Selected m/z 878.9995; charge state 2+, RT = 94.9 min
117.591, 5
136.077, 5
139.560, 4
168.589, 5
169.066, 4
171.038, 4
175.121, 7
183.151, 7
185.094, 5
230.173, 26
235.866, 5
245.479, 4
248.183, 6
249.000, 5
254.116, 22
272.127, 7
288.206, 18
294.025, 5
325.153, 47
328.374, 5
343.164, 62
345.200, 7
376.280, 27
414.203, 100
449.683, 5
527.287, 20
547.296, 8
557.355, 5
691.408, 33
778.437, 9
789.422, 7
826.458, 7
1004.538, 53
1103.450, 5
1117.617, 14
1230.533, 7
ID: [+42.0106]-AASAALILPESPSMK[+229.1629]
Posterior probability: 0.99
Alternative assignments: -
Elemental formula: C75[13C]4H134N17[15N]O24S
Precursor error: +11.4 ppm
Share of listed intensity explained: 75%
Backbone bonds with an ion: 10 of 14
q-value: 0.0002
Measured neutral mass: 1755.984 Da
Fragment matches: 185.09 = b2; 230.17 = whole tag; 254.12 = b3-H2O; 272.13 = b3; 325.15 = b4-H2O; 343.16 = b4; 376.28 = y1; 414.20 = b5; 527.29 = b6; 691.41 = y4; 778.44 = y5; 1004.54 = y7; 1117.62 = y8

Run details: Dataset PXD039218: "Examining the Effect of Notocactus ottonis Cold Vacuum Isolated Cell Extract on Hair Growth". The proteins underwent trypsin digestion. MS instrument: Q Exactive | fragmentation: HCD.